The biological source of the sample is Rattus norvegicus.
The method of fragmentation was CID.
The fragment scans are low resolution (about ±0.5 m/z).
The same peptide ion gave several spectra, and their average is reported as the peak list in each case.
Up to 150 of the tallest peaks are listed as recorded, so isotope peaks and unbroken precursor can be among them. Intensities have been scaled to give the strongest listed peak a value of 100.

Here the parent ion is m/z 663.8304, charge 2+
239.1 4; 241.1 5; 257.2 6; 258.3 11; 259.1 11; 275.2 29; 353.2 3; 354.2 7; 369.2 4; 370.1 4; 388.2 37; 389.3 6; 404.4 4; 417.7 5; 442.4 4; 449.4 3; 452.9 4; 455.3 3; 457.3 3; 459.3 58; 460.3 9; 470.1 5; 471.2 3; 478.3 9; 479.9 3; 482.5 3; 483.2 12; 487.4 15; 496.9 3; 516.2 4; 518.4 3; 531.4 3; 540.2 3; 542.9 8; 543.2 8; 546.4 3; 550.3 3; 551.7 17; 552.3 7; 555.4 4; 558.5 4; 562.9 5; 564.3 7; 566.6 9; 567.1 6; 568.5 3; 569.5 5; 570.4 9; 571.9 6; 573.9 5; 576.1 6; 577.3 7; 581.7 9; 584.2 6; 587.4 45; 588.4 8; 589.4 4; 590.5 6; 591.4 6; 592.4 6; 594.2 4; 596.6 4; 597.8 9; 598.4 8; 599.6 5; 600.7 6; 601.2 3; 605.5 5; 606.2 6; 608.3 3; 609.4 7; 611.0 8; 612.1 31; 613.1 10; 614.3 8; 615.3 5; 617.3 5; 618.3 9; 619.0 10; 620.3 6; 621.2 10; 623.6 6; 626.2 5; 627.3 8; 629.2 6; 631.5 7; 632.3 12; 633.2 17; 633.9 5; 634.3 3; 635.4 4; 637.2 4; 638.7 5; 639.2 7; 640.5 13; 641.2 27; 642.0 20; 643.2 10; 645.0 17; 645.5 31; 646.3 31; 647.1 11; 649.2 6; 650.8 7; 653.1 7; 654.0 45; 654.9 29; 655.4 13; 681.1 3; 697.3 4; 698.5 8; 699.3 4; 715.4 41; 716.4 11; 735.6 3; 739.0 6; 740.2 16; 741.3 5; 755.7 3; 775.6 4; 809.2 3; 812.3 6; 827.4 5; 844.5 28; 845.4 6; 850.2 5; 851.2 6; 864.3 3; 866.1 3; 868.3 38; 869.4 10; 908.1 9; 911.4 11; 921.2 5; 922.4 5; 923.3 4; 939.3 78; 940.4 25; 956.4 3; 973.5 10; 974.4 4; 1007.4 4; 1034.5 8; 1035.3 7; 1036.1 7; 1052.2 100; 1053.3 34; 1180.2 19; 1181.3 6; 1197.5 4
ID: Q[Gln->pyro-Glu]LEEEQQALQK, 0.99
PTMs: cyclisation to pyroglutamate on Q1
Explained intensity: 45%
Cleavages seen: 8 of 10
From protein: Tropomyosin beta chain (Tpm2, P58775)
Species: Rattus norvegicus
Residues the ladder does not order: Q1-L2, Q10-K11
Identified fragments:
* 1052.2 = b9
* 939.3 = b8
* 459.3 = y4
* 587.4 = y5
* 715.4 = y6
* 868.3 = b7
* 388.2 = y3
* 1053.3 = b9+i
* 612.1 = b5
* 275.2 = y2
* 844.5 = y7
* 940.4 = b8+i
* 551.7 = y9(2+)
* 740.2 = b6
* 487.4 = y8(2+)
* 483.2 = b4
* 716.4 = y6+i
* 869.4 = b7+i
* 973.5 = y8
* 613.1 = b5+i
* 460.3 = y4+i
* 1034.5 = b9-H2O
* 588.4 = y5+i
* 354.2 = b3
* 845.4 = y7+i
* 389.3 = y3+i
* 741.3 = b6+i
* 594.2 = b5-H2O
* 974.4 = y8+i